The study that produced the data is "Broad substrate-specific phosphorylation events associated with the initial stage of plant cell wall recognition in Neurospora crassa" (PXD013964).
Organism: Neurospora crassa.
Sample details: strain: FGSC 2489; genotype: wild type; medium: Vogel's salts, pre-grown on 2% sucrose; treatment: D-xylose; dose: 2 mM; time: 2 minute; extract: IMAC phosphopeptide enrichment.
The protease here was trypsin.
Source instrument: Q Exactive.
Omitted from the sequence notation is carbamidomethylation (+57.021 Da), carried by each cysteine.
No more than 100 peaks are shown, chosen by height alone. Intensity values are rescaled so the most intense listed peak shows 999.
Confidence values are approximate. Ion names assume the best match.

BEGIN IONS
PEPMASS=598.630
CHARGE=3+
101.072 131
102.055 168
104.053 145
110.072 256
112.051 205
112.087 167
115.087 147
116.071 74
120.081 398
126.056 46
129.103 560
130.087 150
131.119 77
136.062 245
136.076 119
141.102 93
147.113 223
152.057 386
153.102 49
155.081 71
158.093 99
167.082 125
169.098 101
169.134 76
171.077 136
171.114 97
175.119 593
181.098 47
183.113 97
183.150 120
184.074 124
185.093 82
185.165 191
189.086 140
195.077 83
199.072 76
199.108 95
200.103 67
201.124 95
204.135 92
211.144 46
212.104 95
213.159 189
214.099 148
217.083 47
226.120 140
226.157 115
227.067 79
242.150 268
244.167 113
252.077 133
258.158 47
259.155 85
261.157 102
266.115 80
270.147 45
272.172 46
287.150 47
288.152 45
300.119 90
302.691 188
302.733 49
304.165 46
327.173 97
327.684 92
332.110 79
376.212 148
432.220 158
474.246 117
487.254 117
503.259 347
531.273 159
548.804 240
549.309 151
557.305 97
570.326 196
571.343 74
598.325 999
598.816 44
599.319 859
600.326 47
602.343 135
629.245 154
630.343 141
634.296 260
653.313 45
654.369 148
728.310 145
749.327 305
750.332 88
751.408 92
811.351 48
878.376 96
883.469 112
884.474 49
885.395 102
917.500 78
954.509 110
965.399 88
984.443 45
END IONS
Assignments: 175.119 (y1), 112.087 (imm(R-NH3)), 376.212 (y7(2+)), 654.369 (y6), 104.053 (imm(M)), 167.082 (b2-H3PO4), 158.093 (y1-NH3), 557.305 (y5), 751.408 (y7), 327.684 (y6(2+)), 272.172 (y2), 270.147 (y5-H2O(2+))
Call: S(+79.97)PMSRPPPLPPTSPPR
Estimated probability: 60%
Alternative assignments: SPMS(+79.97)RPPPLPPTSPPR, 30%
The site of the modification is ambiguous.
Source protein: SH3 domain-containing protein (NCU07012, Q7S8D4)
Residues: 805-820
Precursor neutral mass: 1792.868 Da